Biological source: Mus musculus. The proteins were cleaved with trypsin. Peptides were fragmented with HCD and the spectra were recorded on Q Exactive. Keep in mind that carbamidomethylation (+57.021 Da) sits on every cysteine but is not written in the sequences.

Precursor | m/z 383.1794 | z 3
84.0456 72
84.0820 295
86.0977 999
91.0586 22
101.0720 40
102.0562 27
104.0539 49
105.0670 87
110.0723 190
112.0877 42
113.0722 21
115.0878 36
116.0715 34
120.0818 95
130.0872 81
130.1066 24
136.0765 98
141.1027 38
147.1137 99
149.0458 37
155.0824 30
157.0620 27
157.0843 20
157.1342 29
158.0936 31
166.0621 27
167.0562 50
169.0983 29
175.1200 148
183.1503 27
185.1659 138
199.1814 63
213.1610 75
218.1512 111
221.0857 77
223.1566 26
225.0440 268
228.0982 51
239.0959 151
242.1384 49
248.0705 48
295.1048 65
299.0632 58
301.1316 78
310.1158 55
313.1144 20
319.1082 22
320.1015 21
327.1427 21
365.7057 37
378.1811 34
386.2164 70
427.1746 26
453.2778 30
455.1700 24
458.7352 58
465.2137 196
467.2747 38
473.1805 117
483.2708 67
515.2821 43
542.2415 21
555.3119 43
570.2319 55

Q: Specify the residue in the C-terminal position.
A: Residue: lysine (K).

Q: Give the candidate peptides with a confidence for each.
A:
1) YHGDPISCAK, secure, 99%

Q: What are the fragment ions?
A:
m/z 84.0820: imm. K-NH3
m/z 86.0977: imm. L/I
m/z 110.0723: imm. H
m/z 130.0872: y1-NH3+
m/z 136.0765: imm. Y
m/z 147.1137: y1+
m/z 218.1512: y2+
m/z 248.0705: internal SC
m/z 301.1316: b2+
m/z 310.1158: internal HGD
m/z 319.1082: internal SCA
m/z 378.1811: y3+
m/z 455.1700: b4-H2O+
m/z 465.2137: y4+
m/z 473.1805: b4+
m/z 542.2415: a5+
m/z 570.2319: b5+

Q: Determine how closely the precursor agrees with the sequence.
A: +3.1 ppm, based on a calculated m/z of 383.1782.

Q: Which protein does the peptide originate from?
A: Complement C1s-1 subcomponent (C1s1, Q8CG14), residues 287 to 296.

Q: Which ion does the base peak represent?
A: Peak m/z 86.0977 -> imm. L/I: the immonium ion of leucine or isoleucine.

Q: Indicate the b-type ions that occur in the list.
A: b2, b4 and b5.